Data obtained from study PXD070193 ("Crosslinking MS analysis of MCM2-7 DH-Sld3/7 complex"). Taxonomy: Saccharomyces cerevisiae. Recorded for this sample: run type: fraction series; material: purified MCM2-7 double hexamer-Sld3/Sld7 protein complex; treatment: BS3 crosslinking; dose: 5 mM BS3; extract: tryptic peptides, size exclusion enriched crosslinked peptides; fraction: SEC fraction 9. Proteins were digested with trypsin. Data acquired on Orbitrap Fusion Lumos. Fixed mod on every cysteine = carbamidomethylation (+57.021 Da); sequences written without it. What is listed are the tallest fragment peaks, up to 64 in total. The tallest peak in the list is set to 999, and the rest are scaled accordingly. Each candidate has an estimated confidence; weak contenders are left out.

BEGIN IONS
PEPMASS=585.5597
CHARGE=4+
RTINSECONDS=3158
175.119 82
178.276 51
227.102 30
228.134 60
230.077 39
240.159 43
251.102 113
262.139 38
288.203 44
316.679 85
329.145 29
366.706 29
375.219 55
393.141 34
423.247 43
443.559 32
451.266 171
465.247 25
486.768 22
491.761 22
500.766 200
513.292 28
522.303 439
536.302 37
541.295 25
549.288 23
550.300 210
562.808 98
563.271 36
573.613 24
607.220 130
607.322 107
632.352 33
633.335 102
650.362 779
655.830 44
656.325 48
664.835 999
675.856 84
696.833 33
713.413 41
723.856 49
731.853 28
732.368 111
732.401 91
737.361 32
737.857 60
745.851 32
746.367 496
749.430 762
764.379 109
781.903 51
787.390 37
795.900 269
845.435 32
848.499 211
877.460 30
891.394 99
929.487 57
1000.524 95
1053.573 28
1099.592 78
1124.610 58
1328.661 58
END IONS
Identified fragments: 175.119 -> y1; 288.203 -> y2; 451.266 -> y3; 522.303 -> y4; 650.362 -> y5; 749.430 -> y6; 375.219 -> y6 2+; 848.499 -> y7; 713.413 -> b6; 929.487 -> b8; 465.247 -> b8 2+; 1000.524 -> b9; 500.766 -> b9 2+; 1099.592 -> b10; 550.300 -> b10 2+; 607.322 -> b11 2+; 1328.661 -> b12; 664.835 -> b12 2+; 443.559 -> b12 3+; 746.367 -> b13 2+; 795.900 -> b14 2+; 845.435 -> b15 2+; 633.335 -> y5-NH3; 732.401 -> y6-NH3; 366.706 -> y6-NH3 2+; 491.761 -> b9-H2O 2+; 541.295 -> b10-H2O 2+; 655.830 -> b12-H2O 2+; 656.325 -> b12-NH3 2+; 737.361 -> b13-H2O 2+; 737.857 -> b13-NH3 2+; 787.390 -> b14-NH3 2+; 228.134 -> VQ internal; 230.077 -> ND internal; 329.145 -> VND internal; 393.141 -> NDY internal
Top hit: TKRPVMSEAVNDYVVQAYIR
Match confidence: firm, 99%
Next best: none
Modified residues: none | Precursor error: -0.3 ppm | Matched intensity: 79% | Backbone bonds with an ion: 13 of 19 | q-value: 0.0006 | Observed mass: 2338.210 Da | Residues whose order the peaks leave open: T1-M6, S7-E8